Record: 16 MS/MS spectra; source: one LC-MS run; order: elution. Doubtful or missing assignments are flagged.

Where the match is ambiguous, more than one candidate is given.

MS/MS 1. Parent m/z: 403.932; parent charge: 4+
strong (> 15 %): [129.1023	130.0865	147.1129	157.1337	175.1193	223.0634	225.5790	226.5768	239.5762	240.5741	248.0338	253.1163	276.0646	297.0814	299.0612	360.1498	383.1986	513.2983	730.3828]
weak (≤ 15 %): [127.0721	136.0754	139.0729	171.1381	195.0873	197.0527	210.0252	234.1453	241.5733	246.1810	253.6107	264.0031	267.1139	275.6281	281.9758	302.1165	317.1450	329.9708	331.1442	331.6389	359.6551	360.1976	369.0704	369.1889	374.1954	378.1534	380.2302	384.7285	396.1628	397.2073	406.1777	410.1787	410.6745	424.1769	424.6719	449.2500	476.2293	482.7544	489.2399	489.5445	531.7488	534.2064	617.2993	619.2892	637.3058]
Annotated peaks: y(1) +K (147.1129); y(2) +S (234.1453); y(3) +Y (397.2073); y(6)²⁺ +PRD (383.1986); y(8)²⁺ +GE (476.2293); b(2) +HG (195.0873); b(4) +NS (396.1628); b(5)²⁺ +H (267.1139); b(6)²⁺ +Q[+0.9840] (331.6389); b(7)²⁺ +G (360.1498); b(8)²⁺ +E (424.6719); b(11)³⁺ +PRD (406.1777); b(13)³⁺ +YS (489.5445); y(1)-H2O (129.1023); y(1)-NH3 (130.0865); y(6)-H2O²⁺ (374.1954); y(9)-H2O²⁺ (531.7488); b(4)-H2O (378.1534); int PRD (369.1889); Imm-Y (136.0754)
Best match: HGNSHQ[+0.9840]GEPRDYSK
Confidence: low
Close rivals: HGN[+0.9840]SHQGEPRDYSK (very low); HGNSHQGEPRDYSK isolated at M+1 (very low)
Source protein: Keratin, type I cytoskeletal 10 (KRT10, P13645)
Species: Homo sapiens
Measured neutral mass: 1611.699 Da

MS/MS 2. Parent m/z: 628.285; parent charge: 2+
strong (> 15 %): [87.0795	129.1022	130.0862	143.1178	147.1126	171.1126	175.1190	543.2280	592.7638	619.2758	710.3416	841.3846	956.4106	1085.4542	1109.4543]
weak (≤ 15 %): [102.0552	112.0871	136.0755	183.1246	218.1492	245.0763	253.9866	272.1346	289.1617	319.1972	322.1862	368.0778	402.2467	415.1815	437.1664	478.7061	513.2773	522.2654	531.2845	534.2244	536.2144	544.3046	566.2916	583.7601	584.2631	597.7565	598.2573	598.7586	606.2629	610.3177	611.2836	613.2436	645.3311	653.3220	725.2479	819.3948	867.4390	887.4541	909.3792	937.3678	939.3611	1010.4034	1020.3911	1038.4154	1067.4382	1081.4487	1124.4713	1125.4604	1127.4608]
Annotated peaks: none made
Best match: none found
Measured neutral mass: 1254.555 Da

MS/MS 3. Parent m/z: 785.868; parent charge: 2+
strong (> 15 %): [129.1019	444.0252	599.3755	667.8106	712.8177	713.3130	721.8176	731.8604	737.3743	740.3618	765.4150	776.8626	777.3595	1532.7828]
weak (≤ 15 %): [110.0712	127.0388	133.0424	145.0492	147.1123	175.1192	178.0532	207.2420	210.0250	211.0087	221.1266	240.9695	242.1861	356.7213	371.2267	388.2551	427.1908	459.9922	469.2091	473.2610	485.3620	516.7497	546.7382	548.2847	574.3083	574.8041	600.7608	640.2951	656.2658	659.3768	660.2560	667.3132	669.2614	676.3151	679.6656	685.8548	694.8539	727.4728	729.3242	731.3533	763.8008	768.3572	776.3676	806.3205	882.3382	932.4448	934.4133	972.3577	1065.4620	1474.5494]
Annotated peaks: y(1) +K (147.1123); y(3) +LE[+37.9469] (427.1908); y(6) +KPL (765.4150); y(9)²⁺ +C[+57.0215]C[+57.0215]D (600.7608); y(11)²⁺ +KE (729.3242); b(2) +LK (242.1861); b(3) +E (371.2267); b(6) +C[+57.0215]C[+57.0215]D (806.3205); b(7) +K (934.4133); b(11)²⁺ (712.8177); y(1)-H2O (129.1019); y(10)-H2O²⁺ (656.2658); precursor-H2O²⁺ (776.8626); precursor-NH3²⁺ (777.3595); Imm-C(cam) (133.0424); b(11)²⁺ M+1 (713.3130)
Best match: LKEC[+57.0215]C[+57.0215]DKPLLEK + a calcium ion in place of two protons (+37.947 Da) (site open)
Confidence: fairly high
Close rivals: -
Source protein: Albumin (ALB, P02769)
Species: Bos taurus
Measured neutral mass: 1569.721 Da

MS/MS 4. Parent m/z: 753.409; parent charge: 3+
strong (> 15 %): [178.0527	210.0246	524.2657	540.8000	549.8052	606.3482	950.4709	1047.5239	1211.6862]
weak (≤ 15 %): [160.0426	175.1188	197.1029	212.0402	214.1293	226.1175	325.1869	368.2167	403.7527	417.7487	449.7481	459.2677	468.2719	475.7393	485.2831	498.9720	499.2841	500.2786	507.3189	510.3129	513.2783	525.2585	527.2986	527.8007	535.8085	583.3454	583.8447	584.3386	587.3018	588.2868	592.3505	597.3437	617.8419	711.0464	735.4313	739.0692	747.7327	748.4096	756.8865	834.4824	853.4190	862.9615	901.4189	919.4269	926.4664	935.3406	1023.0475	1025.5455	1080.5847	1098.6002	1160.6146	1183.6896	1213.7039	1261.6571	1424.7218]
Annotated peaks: y(7) (853.4190); y(8) +P (950.4709); y(8)²⁺ (475.7393); y(9) +P (1047.5239); y(9)²⁺ (524.2657); y(10) +I (1160.6146); y(11) +T (1261.6571); y(12) +Y (1424.7218); y(18)²⁺ (1023.0475); b(2) +GR (214.1293); b(5) +PKA (510.3129); b(7) +PQ (735.4313); b(7)²⁺ (368.2167); b(8) +V (834.4824); b(8)²⁺ (417.7487); b(9)²⁺ +Y (499.2841); b(10) +T (1098.6002); b(10)²⁺ (549.8052); b(11) +I (1211.6862); b(11)²⁺ (606.3482); b(2)-NH3 (197.1029); b(10)-H2O (1080.5847); b(10)-H2O²⁺ (540.8000); b(11)-H2O²⁺ (597.3437); a(11) (1183.6896); precursor-NH3³⁺ (747.7327); int PQ (226.1175); int PQV (325.1869)
Best match: GRPKAPQVYTIPPPKEQMAK and a sodium ion in place of a proton (+21.982 Da), position not fixed by the fragments
Confidence: low
Close rivals: -
Measured neutral mass: 2257.205 Da

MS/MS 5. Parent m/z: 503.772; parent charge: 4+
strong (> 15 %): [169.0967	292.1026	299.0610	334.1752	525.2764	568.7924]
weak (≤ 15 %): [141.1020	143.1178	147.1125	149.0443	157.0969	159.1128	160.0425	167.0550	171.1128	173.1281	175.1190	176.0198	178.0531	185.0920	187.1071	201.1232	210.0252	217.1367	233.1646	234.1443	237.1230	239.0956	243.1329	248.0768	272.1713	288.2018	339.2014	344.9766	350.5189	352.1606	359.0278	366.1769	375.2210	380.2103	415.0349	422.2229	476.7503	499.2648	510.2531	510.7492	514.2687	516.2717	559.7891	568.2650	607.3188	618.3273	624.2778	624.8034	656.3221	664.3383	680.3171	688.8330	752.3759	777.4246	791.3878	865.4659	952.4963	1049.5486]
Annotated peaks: y(1) +K (147.1125); y(2) +S (234.1443); y(4) +TS (422.2229); y(6) +SD (624.2778); y(7) +K (752.3759); y(8) +L (865.4659); y(9) +S (952.4963); y(9)²⁺ (476.7503); y(10) +P (1049.5486); y(10)²⁺ (525.2764); y(10)³⁺ (350.5189); y(11)²⁺ +S (568.7924); y(12)²⁺ +V (618.3273); b(3) +LN[+0.9840]H (366.1769); b(6) +VAA (607.3188); b(7) +G (664.3383); b(8) +L (777.4246); y(10)-H2O²⁺ (516.2717); y(11)-H2O²⁺ (559.7891); b(8)-H2O²⁺ (380.2103); a(2) (201.1232); precursor-H2O⁴⁺ (499.2648); int N[+0.9840]HV (352.1606)
Best match: LN[+0.9840]HVAAGLVSPSLKSDTSSK
Confidence: fairly high
Close rivals: -
Backbone bonds with an ion: 13 of 19
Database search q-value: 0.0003
Measured neutral mass: 2011.059 Da

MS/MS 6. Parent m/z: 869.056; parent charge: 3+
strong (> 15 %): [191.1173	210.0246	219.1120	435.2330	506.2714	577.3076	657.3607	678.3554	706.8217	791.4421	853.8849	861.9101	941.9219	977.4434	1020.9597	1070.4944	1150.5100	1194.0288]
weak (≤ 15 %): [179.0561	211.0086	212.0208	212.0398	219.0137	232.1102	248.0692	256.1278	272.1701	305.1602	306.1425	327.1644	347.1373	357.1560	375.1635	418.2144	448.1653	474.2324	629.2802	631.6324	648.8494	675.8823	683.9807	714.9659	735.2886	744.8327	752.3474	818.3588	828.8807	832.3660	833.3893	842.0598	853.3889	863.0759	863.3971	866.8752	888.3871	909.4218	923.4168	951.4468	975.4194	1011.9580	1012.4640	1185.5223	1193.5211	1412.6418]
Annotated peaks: y(3) +PYR (435.2330); y(4) +A (506.2714); y(5) +A (577.3076); y(6) +T (678.3554); y(7) +I (791.4421); y(12) (1412.6418); y(12)²⁺ (706.8217); y(15)²⁺ +GPR (861.9101); y(16)²⁺ +C[+57.0215] (941.9219); y(17)²⁺ +A (977.4434); y(18)²⁺ +S (1020.9597); y(19)²⁺ +V (1070.4944); y(20)²⁺ +C[+57.0215] (1150.5100); y(21)²⁺ +S (1194.0288); b(2) +AF (219.1120); b(3) +S (306.1425); b(11) (1193.5211); b(14)²⁺ +PGR (752.3474); b(15)²⁺ +C[+57.0215] (832.3660); y(15)-NH3²⁺ (853.3889); y(18)-H2O²⁺ (1011.9580); y(21)-NH3²⁺ (1185.5223); b(4)-H2O (448.1653); a(2) (191.1173); int SC[+57.0215] (248.0692); int SC[+57.0215]V (347.1373); int PGRC[+57.0215]C[+47.9847]I (735.2886); y(18)-H2O²⁺ M+1 (1012.4640)
Best match: AFSC[+57.0215]VSAC[+57.0215]GPRPGRC[+57.0215]C[+47.9847]ITAAPYR
Confidence: fairly high
Close rivals: -
Backbone bonds with an ion: 15 of 22
Measured neutral mass: 2604.146 Da

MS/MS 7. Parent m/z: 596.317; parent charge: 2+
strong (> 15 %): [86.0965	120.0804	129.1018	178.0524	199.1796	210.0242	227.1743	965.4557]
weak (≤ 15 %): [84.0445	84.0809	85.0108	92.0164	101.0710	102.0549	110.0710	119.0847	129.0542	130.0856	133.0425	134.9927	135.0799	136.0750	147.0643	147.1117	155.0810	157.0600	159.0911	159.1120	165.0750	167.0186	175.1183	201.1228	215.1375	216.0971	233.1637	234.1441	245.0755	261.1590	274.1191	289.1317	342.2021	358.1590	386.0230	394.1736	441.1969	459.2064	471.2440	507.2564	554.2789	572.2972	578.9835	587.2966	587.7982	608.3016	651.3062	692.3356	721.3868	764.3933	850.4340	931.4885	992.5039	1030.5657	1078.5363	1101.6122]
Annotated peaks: y(2) +KS (234.1441); y(3) +C[+57.0215] (394.1736); y(4) +L (507.2564); y(5) +T (608.3016); y(6) +L (721.3868); y(7) +E (850.4340); y(8) +D (965.4557); y(9) +L (1078.5363); b(2) +IL (227.1743); b(3) +D (342.2021); b(4) +E (471.2440); a(2) (199.1796); precursor-NH3²⁺ (587.7982); int LDE (358.1590); int DELT (459.2064); Imm-E-H2O (84.0445); Imm-K-NH3 (84.0809); Imm-L/I (86.0965); Imm-E (102.0549); Imm-C(cam) (133.0425)
Best match: ILDELTLC[+57.0215]KS
Confidence: high
Close rivals: -
Backbone bonds with an ion: 8 of 9
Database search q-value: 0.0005
Measured neutral mass: 1190.619 Da
Termini: one end was not made by the enzyme

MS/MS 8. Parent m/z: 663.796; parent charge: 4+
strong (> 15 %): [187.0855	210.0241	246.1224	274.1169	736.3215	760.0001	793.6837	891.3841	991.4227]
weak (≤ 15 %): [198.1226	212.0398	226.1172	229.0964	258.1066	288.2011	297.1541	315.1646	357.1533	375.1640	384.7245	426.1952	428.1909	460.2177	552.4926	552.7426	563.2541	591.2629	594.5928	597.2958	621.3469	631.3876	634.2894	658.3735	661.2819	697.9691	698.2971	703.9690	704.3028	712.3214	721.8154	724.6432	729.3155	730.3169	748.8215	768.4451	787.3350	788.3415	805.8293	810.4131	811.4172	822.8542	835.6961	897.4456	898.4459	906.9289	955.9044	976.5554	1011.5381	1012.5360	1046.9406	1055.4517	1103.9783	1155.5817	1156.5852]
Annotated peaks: y(5) (597.2958); y(6) +D (712.3214); y(12)²⁺ (721.8154); y(13)²⁺ +M (787.3350); y(14)²⁺ +A (822.8542); y(15)²⁺ +H (891.3841); y(15)³⁺ (594.5928); y(16)²⁺ +E (955.9044); y(17)²⁺ +A (991.4227); y(17)³⁺ (661.2819); y(18)²⁺ +Q (1055.4517); y(18)³⁺ (703.9690); y(19)²⁺ +P (1103.9783); y(19)³⁺ (736.3215); y(20)³⁺ +A (760.0001); y(21)³⁺ +T (793.6837); b(2) +SW (274.1169); b(3) +T (375.1640); y(18)-NH3²⁺ (1046.9406); b(3)-H2O (357.1533); b(4)-H2O (428.1909); a(2) (246.1224); int PQ-CO (198.1226); int PQ (226.1172); int APQ (297.1541); int PQAE (426.1952); int PQAEH (563.2541); int PQAEHA (634.2894); y(18)³⁺ M+1 (704.3028)
Best match: SWTAPQAEHAMDC[+57.0215]VRAEDAYTSR
Confidence: high
Close rivals: -
Backbone bonds with an ion: 12 of 22
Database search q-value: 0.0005
Measured neutral mass: 2651.155 Da
Termini: one end was not made by the enzyme

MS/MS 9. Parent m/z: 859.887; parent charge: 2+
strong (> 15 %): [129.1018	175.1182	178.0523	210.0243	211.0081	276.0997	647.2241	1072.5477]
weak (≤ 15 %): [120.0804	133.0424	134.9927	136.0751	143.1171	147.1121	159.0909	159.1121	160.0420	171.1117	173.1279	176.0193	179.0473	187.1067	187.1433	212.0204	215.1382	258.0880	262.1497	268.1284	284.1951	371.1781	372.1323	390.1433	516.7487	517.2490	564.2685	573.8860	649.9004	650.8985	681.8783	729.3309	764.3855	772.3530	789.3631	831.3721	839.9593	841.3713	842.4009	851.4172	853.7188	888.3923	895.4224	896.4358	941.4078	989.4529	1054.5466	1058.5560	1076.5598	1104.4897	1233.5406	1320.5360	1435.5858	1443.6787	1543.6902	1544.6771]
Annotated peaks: y(1) +C[+57.0215] (179.0473); y(2) +P (276.0997); y(3) +N (390.1433); y(5) +PC[+57.0215] (647.2241); y(7) +KL (888.3923); y(12) (1435.5858); b(2) +GL (171.1117); b(3) +L (284.1951); b(8) (831.3721); b(10) +KL (1072.5477); b(13) +PC[+57.0215]N (1443.6787); y(2)-H2O (258.0880); y(3)-H2O (372.1323); b(10)-H2O (1054.5466); a(2) (143.1171); Imm-C(cam) (133.0424)
Best match: GLLESEDSKLPC[+57.0215]NPC[+57.0215]
Confidence: high
Close rivals: -
Backbone bonds with an ion: 7 of 14
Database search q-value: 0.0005
Measured neutral mass: 1717.759 Da
Termini: one end was not made by the enzyme

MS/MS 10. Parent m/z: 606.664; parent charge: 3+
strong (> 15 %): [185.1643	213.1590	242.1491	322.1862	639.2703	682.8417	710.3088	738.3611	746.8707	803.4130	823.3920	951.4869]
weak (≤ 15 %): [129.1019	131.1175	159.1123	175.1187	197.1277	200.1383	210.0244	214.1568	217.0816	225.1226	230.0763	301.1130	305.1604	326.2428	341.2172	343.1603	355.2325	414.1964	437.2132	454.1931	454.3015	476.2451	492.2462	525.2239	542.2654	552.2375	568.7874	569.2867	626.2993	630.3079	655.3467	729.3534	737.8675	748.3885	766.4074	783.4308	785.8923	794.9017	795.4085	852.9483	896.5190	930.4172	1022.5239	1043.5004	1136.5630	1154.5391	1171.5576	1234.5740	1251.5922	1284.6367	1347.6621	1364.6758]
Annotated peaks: none made
Best match: no reliable match
Measured neutral mass: 1816.970 Da

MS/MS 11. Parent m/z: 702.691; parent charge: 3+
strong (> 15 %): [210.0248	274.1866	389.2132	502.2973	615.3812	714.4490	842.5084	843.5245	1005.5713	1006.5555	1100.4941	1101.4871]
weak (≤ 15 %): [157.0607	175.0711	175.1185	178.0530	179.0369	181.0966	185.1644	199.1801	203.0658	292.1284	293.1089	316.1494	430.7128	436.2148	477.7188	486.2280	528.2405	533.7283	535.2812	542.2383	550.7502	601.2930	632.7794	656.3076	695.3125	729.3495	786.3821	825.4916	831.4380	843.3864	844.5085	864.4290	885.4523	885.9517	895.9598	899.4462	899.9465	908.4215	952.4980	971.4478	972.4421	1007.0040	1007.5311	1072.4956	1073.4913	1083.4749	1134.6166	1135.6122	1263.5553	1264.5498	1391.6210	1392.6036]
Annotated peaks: y(1) +R (175.1185); y(2) +V (274.1866); y(3) +D (389.2132); y(4) +L (502.2973); y(5) +L (615.3812); y(6) +V (714.4490); y(7) +Q (842.5084); y(8) +Y (1005.5713); y(9) +E (1134.6166); b(2) +SD (203.0658); b(3) +L (316.1494); b(5) +ER (601.2930); b(6) +Q (729.3495); b(7) +N (843.3864); b(8) +Q (971.4478); b(8)²⁺ (486.2280); b(9) +E (1100.4941); b(9)²⁺ (550.7502); b(10) +Y (1263.5553); b(11) +Q (1391.6210); b(8)-NH3²⁺ (477.7188); b(9)-NH3 (1083.4749); b(9)-NH3²⁺ (542.2383); a(2) (175.0711); a(9) (1072.4956); int YQ (292.1284); a(9) M+1 (1073.4913); y(9) M+1 (1135.6122); b(10) M+1 (1264.5498)
Best match: SDLERQNQEYQVLLDVR isolated at M+1
Confidence: medium
Close rivals: -
Measured neutral mass: 2105.051 Da (M+1 peak)

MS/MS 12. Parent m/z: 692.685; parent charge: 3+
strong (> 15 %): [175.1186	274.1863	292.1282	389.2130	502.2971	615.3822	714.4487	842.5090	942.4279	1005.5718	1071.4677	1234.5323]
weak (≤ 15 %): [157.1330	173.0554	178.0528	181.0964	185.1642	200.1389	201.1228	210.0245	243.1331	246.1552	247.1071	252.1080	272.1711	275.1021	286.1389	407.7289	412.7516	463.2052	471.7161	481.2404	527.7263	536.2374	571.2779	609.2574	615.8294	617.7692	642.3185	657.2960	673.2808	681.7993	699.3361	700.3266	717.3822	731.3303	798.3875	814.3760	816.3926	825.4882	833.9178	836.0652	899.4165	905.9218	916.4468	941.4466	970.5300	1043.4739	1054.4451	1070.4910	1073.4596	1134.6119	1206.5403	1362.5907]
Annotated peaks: y(1) +R (175.1186); y(2) +V (274.1863); y(3) +D (389.2130); y(4) +L (502.2971); y(5) +L (615.3822); y(6) +V (714.4487); y(7) +Q (842.5090); y(8) +Y (1005.5718); y(9) +E (1134.6119); b(2) +GD (173.0554); b(3) +L (286.1389); b(5) +ER (571.2779); b(6) +Q (699.3361); b(8) +N[+0.9840]Q (942.4279); b(8)²⁺ (471.7161); b(9) +E (1071.4677); b(9)²⁺ (536.2374); b(10) +Y (1234.5323); b(10)²⁺ (617.7692); b(11) +Q (1362.5907); b(11)²⁺ (681.7993); b(12)²⁺ +V (731.3303); y(7)-NH3 (825.4882); y(7)-H2O²⁺ (412.7516); b(8)-NH3²⁺ (463.2052); b(9)-NH3 (1054.4451); b(9)-NH3²⁺ (527.7263); b(10)-NH3²⁺ (609.2574); b(11)-NH3²⁺ (673.2808); a(9) (1043.4739); a(10) (1206.5403); int LE (243.1331); int YQ (292.1282)
Best match: GDLERQN[+0.9840]QEYQVLLDVR
Confidence: medium
Close rivals: GDLERQ[+0.9840]NQEYQVLLDVR (very low)
Measured neutral mass: 2075.033 Da

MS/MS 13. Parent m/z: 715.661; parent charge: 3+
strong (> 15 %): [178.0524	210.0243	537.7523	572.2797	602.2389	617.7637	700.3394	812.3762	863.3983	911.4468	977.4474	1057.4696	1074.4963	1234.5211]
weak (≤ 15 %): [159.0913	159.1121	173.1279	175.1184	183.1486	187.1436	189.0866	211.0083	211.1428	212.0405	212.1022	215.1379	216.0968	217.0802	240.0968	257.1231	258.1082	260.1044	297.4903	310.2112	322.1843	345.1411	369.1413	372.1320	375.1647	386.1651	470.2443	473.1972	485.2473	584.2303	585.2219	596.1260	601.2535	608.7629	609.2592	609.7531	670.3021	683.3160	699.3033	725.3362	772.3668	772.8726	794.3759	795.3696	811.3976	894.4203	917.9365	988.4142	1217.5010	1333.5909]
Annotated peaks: y(1) +R (175.1184); y(2) +F (322.1843); y(3) +Y (485.2473); y(4) +S (572.2797); y(5) +Q (700.3394); y(6) +Y (863.3983); y(7) +N (977.4474); y(8) +P (1074.4963); y(8)²⁺ (537.7523); y(9) +C[+57.0215] (1234.5211); y(9)²⁺ (617.7637); y(10) +V (1333.5909); y(12)²⁺ +PL (772.3668); b(2) +SQ[+0.9840] (217.0802); b(3) +Q (345.1411); b(4) +Q (473.1972); b(5) +E (602.2389); b(6) +P (699.3033); b(7) +L (812.3762); b(8) +V (911.4468); y(5)-NH3 (683.3160); y(8)-NH3 (1057.4696); y(9)-NH3 (1217.5010); y(9)-H2O²⁺ (608.7629); y(9)-NH3²⁺ (609.2592); b(5)-H2O (584.2303); b(5)-NH3 (585.2219); b(7)-H2O (794.3759); b(8)-NH3 (894.4203); a(2) (189.0866); int PL-CO (183.1486); int PL (211.1428); int PN (212.1022); int QS (216.0968); int QQ (257.1231); int Q[+0.9840]Q (258.1082); int VC[+57.0215] (260.1044); int PLV (310.2112); int C[+57.0215]PN (372.1320); int PNY (375.1647); int Q[+0.9840]QQ (386.1651); int PLVC[+57.0215] (470.2443); y(12)²⁺ M+1 (772.8726)
Best match: SQ[+0.9840]QQEPLVC[+57.0215]PNYQSYFR
Confidence: low
Close rivals: SQQ[+0.9840]QEPLVC[+57.0215]PNYQSYFR (low)
Measured neutral mass: 2143.961 Da

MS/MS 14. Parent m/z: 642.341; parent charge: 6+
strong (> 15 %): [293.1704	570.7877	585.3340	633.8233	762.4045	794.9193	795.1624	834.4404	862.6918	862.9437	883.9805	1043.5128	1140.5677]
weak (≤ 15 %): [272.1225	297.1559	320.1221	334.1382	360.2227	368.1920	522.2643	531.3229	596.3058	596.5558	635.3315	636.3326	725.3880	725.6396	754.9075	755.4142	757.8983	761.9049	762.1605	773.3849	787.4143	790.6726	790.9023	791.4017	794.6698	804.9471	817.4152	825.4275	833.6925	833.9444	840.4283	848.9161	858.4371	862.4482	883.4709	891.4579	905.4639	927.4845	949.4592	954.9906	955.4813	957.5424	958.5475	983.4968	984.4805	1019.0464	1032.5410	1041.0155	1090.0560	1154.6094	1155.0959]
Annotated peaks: y(4) (360.2227); y(6) +PQ (585.3340); y(6)²⁺ (293.1704); y(8) +MT (817.4152); y(10) +PE (1043.5128); y(10)²⁺ (522.2643); y(11) +P (1140.5677); y(11)²⁺ (570.7877); int PQA (297.1559); int FGD (320.1221); int PQAA (368.1920)
Best match: ALAFNGVMFGDRPLKINHSNNAIVKPPEMTPQAAAK isolated at M+1
Confidence: very low
Close rivals: ALAFN[+0.9840]GVMFGDRPLKINHSNNAIVKPPEMTPQAAAK (very low); ALAFNGVMFGDRPLKINHSNN[+0.9840]AIVKPPEMTPQAAAK (very low)
Measured neutral mass: 3848.002 Da (M+1 peak)

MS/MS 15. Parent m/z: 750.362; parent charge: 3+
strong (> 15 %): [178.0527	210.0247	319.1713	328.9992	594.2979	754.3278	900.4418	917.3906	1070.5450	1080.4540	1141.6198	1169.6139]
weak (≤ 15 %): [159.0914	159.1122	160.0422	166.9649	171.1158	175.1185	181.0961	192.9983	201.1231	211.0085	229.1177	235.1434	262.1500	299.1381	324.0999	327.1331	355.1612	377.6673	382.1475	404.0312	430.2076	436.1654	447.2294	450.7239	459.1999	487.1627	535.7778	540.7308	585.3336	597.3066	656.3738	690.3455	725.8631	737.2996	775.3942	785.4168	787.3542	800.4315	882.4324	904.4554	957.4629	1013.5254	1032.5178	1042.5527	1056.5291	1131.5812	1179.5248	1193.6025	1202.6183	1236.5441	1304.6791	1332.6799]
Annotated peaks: none made
Best match: unassigned
Measured neutral mass: 2248.064 Da

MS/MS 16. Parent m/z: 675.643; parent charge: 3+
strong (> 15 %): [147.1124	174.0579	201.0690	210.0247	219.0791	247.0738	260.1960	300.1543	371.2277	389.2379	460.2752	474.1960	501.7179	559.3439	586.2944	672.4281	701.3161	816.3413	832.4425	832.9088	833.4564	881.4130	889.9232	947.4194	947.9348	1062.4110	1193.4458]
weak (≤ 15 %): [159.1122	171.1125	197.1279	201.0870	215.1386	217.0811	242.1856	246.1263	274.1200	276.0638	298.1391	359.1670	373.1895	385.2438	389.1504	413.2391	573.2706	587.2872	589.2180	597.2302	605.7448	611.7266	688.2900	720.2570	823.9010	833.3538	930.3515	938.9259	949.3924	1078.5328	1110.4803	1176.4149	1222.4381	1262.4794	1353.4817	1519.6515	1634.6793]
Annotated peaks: y(1) +K (147.1124); y(2) +I (260.1960); y(3) +E (389.2379); y(4) +A (460.2752); y(5) +V (559.3439); y(6) +I (672.4281); y(9) +MDC[+57.0215] (1078.5328); y(15)²⁺ (889.9232); b(2) +MD (247.0738); b(6) (720.2570); b(8)²⁺ +LN (474.1960); b(10) +MD (1193.4458); b(10)²⁺ (597.2302); b(11) +C[+57.0215] (1353.4817); y(2)-H2O (242.1856); y(3)-H2O (371.2277); y(14)-NH3²⁺ (823.9010); y(15)-NH3²⁺ (881.4130); y(16)-NH3²⁺ (938.9259); b(8)-NH3 (930.3515); a(2) (219.0791); int VA (171.1125); int AE (201.0870); int C[+57.0215]I-CO (246.1263); int C[+57.0215]I (274.1200); int DC[+57.0215] (276.0638); int VAE (300.1543); int N[+0.9840]SR (359.1670); int C[+57.0215]IV (373.1895); int DC[+57.0215]I (389.1504); int IVAE (413.2391)
Best match: MDN[+0.9840]SRDLNMDC[+57.0215]IVAEIK
Confidence: fairly high
Close rivals: -
Backbone bonds with an ion: 10 of 16
Measured neutral mass: 2023.907 Da

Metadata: The study's record names Homo sapiens and Mus musculus. The peptides come from proteins digested with trypsin. These spectra were measured on Q Exactive.